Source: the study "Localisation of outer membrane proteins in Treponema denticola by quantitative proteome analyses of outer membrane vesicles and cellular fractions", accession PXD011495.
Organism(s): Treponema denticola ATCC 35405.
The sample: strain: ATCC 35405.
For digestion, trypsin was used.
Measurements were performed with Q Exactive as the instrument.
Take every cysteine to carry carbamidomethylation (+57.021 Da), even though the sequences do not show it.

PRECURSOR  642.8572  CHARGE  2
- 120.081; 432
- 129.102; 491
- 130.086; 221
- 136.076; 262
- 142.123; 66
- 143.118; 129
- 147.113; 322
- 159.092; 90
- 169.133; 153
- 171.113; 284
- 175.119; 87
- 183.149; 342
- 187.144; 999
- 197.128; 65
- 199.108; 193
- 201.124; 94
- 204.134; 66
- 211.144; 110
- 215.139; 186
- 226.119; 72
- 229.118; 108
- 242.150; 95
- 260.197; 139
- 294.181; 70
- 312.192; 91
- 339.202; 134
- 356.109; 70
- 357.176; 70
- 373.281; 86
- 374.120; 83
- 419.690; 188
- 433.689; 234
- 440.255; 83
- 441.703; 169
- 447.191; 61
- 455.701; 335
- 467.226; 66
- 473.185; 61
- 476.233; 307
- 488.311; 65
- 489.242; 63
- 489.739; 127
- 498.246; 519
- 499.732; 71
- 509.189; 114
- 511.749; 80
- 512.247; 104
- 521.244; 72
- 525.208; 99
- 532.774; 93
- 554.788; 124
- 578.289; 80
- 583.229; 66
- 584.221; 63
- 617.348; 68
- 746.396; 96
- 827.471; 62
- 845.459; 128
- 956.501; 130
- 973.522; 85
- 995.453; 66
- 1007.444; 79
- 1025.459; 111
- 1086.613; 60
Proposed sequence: TPIQVEEDLLK
Estimated confidence: very strong
Lower-ranked matches: none close
PTMs: none
Molecular formula: C57H97N13O20
Monoisotopic mass: 1283.6973 Da
Intensity explained: 31%
Cleavages seen: 9 of 10
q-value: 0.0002
Source protein: Endonuclease III (nth, Q73JX9)
Residues: 158-168
Taxon: Treponema denticola
Order not fixed by the main ion series: T1-P2
Fragment annotation: 147.11 = y(1); 260.20 = y(2); 373.28 = y(3); 488.31 = y(4); 617.35 = y(5); 746.40 = y(6); 845.46 = y(7); 973.52 = y(8); 1086.61 = y(9); 199.11 = b(2); 312.19 = b(3); 440.26 = b(4); 129.10 = y(1)-H2O; 130.09 = y(1)-NH3; 956.50 = y(8)-NH3; 294.18 = b(3)-H2O; 171.11 = a(2); 339.20 = internal-PIQ; 356.11 = internal-EED-H2O; 357.18 = internal-QVE; 374.12 = internal-EED; 473.19 = internal-VEED